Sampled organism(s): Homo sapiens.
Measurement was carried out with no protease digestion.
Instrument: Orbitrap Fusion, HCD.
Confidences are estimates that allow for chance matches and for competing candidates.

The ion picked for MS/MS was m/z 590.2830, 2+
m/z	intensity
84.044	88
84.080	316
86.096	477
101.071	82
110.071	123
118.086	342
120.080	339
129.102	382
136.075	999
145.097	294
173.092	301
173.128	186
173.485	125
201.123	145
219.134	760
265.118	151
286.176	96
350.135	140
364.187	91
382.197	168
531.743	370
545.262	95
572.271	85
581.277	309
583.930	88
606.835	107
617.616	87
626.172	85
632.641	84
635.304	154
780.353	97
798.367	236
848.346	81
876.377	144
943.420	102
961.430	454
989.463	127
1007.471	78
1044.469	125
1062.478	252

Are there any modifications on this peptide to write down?
No, nothing to report.

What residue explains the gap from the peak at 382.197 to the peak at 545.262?
Taking the difference yields 163.065, in agreement with tyrosine (Y), residue mass 163.063.

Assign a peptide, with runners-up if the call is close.
TAISDFYYTV (0.99)

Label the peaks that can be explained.
136.08 immonium Y | 219.13 y_2 | 86.10 immonium L/I | 961.43 b_8 | 118.09 y_1 | 120.08 immonium F | 581.28 prec-H2O²⁺ | 173.09 b_2 | 145.10 a_2 | 1062.48 b_9 | 798.37 b_7 | 382.20 y_3 | 635.30 b_6 | 265.12 internal-YT | 201.12 y_2-H2O | 876.38 y_7-H2O | 350.14 internal-SDF | 989.46 y_8-H2O | 1044.47 b_9-H2O | 943.42 b_8-H2O | 780.35 b_7-H2O | 286.18 b_3 | 545.26 y_4 | 364.19 y_3-H2O | 1007.47 y_8

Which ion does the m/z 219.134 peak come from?
The m/z 219.134 peak is y_2, meaning the last 2 residues (TV), charge 1+.

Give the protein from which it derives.
Selenoprotein N (SELENON, Q9NZV5), residues 279 to 288.

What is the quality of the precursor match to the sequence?
The computed m/z is 590.2821; the error is therefore +1.6 ppm.